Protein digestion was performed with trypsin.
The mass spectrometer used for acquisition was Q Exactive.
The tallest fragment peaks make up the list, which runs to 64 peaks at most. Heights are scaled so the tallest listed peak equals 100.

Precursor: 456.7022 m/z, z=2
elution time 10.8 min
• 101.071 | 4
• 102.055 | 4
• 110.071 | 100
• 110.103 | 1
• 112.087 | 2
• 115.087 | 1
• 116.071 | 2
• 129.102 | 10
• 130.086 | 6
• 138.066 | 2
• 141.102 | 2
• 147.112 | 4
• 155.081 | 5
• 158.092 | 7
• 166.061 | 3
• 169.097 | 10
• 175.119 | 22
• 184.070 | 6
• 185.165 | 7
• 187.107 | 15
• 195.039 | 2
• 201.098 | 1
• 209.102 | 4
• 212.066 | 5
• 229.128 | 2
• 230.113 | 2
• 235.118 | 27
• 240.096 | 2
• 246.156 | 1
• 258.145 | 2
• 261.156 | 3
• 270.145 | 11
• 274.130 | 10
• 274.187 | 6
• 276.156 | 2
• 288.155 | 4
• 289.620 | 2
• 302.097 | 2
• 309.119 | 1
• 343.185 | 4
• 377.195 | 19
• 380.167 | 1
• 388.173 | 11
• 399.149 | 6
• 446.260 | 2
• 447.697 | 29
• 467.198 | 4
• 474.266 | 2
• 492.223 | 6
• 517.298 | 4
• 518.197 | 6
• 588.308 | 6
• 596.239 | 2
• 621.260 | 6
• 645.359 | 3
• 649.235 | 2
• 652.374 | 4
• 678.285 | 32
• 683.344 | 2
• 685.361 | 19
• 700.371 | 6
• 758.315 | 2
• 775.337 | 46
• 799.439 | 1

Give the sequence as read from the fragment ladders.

Precursor (2+) at m/z 456.7022: neutral mass 911.390 Da.

y ions, from the C-terminus, starting at water plus a proton (19.018):
y1 175.119: +156.101 = R
y2 246.156: +71.037 = A
y3 377.195: +131.039 = M
y4 492.223: +115.028 = D
y5 621.260: +129.037 = E
y6 678.285: +57.025 = G
y7 775.337: +97.052 = P
Last y ion to whole peptide (MH+): 137.06 = H

HPGEDMAR, calculated mass 911.392 Da, is the peptide that was matched.

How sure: secure, 99%
Peak identities:
175.119,y1
246.156,y2
377.195,y3
492.223,y4
621.260,y5
678.285,y6
775.337,y7
388.173,y7++
235.118,b2
158.092,y1-NH3
229.128,y2-NH3
758.315,y7-NH3
274.130,b3-H2O
518.197,b5-H2O
649.235,b6-H2O
447.697,parent-H2O++
155.081,internal-PG
302.097,internal-GED
399.149,internal-PGED
102.055,imm(E)
110.071,imm(H)
112.087,imm(R-NH3)